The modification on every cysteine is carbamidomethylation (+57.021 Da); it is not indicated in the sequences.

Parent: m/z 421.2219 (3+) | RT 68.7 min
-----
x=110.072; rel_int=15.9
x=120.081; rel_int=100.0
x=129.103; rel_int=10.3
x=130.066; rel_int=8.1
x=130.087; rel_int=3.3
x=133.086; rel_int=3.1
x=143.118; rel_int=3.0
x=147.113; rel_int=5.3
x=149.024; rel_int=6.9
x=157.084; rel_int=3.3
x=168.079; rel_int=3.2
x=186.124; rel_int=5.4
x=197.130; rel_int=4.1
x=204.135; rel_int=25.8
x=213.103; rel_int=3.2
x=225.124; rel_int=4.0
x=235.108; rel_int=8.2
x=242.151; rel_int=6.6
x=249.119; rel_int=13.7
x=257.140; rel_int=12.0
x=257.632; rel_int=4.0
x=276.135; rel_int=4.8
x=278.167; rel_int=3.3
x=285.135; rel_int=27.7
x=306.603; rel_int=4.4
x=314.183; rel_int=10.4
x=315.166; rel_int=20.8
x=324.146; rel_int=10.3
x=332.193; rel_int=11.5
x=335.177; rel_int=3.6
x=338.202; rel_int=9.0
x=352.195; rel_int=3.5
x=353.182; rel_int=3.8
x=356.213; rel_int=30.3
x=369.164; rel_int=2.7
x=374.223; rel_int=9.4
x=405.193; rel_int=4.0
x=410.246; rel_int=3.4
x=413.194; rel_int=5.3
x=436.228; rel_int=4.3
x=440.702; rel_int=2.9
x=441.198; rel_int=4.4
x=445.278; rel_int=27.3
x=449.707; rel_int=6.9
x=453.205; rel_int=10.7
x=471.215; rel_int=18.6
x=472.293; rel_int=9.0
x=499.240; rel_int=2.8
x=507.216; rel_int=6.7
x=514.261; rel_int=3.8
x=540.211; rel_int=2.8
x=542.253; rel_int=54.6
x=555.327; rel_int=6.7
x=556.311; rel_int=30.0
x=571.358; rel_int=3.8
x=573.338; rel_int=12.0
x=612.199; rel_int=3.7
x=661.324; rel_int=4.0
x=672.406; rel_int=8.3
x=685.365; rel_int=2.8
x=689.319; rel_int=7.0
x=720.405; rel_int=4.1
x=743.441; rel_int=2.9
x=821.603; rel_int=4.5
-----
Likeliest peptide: HFWAFQLQGK - high
PTMs: none | Protein: 5-phosphohydroxy-L-lysine phospho-lyase (PHYKPL, Q8IUZ5) | Protein positions: 258-267
Ions assigned: 110.072: immonium H; 120.081: immonium F; 129.103: y1-H2O; 130.087: y1-NH3; 147.113: y1; 186.124: y2-H2O; 204.135: y2; 242.151: internal-QL; 257.140: a2; 276.135: internal-FQ; 285.135: b2; 314.183: y3-H2O; 315.166: y3-NH3; 332.193: y3; 352.195: y6-NH3++; 405.193: internal-FWA; 445.278: y4; 453.205: b3-H2O; 471.215: b3; 514.261: a4; 542.253: b4; 556.311: y5-NH3; 573.338: y5; 661.324: a5; 689.319: b5; 720.405: y6

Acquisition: The biological source of the sample is Homo sapiens. The proteins were cleaved with trypsin. Precursors were fragmented using HCD.